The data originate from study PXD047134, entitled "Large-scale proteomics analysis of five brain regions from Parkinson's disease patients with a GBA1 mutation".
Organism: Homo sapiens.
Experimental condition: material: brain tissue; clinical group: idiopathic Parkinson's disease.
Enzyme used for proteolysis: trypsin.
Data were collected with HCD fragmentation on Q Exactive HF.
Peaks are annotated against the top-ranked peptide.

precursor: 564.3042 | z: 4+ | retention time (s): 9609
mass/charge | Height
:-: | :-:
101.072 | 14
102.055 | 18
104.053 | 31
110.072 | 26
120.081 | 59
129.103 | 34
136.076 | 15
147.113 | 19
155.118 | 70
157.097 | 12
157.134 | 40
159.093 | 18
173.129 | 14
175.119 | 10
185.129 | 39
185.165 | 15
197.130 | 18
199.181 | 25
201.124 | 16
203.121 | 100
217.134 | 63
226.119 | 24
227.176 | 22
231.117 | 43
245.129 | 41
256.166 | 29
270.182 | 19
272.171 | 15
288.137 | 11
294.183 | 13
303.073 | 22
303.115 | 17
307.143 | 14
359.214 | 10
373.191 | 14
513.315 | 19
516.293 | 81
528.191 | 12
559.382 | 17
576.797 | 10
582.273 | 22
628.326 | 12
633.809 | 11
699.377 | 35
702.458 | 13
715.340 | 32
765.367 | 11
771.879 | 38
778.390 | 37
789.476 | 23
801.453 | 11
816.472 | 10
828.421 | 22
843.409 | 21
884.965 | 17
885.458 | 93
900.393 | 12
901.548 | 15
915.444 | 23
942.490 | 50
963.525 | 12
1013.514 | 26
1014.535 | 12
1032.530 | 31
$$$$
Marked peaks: y(1) 147.113, y(2) 307.143, y(5) 582.273, y(7) 778.390, y(8) 915.444, y(9) 1014.535, y(11)++ 633.809, y(12)++ 715.340, y(13)++ 771.879, y(14)++ 828.421, y(15)++ 884.965, b(2) 231.117, y(1)-H2O 129.103, a(2) 203.121, int(VGV) 256.166, int(GVI) 270.182, int(MVG) 288.137, immonium M 104.053, immonium H 110.072, immonium F 120.081, immonium Y 136.076
Match: VMVGVIILYDHVHPVGAFC[Carbamidomethyl]K (99%)
Elemental formula: C105H164N26O25S2 | Calculated monoisotopic mass: 2253.1802 Da | Error: +3.3 ppm | Share of listed intensity explained: 37% | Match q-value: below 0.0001 | Source protein: CYFIP-related Rac1 interactor A (CYRIA, Q9H0Q0) | Position in protein: 255-274 | Organism: Homo sapiens | Stretches of unproven order: V1-M2, V3-V5, D10-H11, P14-V15, G16-F18